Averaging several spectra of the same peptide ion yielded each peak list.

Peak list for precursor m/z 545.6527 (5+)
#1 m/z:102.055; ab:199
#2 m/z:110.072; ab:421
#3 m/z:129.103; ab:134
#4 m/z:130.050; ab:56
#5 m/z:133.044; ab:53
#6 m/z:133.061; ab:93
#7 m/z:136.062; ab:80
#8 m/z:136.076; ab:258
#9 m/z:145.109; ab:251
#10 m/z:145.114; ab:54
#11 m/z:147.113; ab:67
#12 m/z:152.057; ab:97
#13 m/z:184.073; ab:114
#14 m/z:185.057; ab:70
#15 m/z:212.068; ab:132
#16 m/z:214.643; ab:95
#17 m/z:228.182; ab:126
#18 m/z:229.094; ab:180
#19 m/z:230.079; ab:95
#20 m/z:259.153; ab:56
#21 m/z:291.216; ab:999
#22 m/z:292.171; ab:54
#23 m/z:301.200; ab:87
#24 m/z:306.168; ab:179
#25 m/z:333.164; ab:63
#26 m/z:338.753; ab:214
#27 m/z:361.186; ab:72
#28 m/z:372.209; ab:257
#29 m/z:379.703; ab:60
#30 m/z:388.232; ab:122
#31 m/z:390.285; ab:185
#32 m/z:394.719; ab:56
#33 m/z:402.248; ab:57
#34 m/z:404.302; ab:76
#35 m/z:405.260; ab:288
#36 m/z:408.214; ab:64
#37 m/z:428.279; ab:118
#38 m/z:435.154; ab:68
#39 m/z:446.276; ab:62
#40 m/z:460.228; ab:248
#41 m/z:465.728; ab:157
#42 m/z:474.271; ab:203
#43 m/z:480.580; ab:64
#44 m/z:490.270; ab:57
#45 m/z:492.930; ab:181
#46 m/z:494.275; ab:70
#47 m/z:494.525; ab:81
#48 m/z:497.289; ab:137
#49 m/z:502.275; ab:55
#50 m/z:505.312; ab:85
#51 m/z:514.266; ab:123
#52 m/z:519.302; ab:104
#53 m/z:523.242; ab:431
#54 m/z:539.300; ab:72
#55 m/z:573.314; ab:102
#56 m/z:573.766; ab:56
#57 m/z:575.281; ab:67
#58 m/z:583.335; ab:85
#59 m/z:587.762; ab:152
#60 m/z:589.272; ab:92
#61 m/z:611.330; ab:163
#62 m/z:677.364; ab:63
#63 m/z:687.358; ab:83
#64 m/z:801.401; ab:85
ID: [iTRAQ4plex]-ESIHFGDDEENDDK[iTRAQ4plex]NGDNNK[iTRAQ4plex] (prob. 99%)
Modified residues: an iTRAQ 4-plex tag on the N-terminus, an iTRAQ 4-plex tag on K14 and an iTRAQ 4-plex tag on K20
Molecular formula: C103[13C]9H170N31[15N]3O45
Intensity explained: 51%
Bond coverage: 12 of 19
Annotated peaks:
- y1, 291.216
- y2, 405.260
- y3, 519.302
- y7^2, 539.300
- b2, 361.186
- b3, 474.271
- b4, 611.330
- b4^2, 306.168
- b5^2, 379.703
- b6^2, 408.214
- b7^2, 465.728
- b8^2, 523.242
- b9^2, 587.762
- y2-NH3, 388.232
- y3-NH3, 502.275
- a3, 446.276
- a4, 583.335
- internal NN, 229.094
- internal ND, 230.079
- internal FGDD, 435.154
- E immonium, 102.055
- H immonium, 110.072
- intact tag, 145.109

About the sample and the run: The material is from Plasmodium falciparum. The fragmentation method was HCD.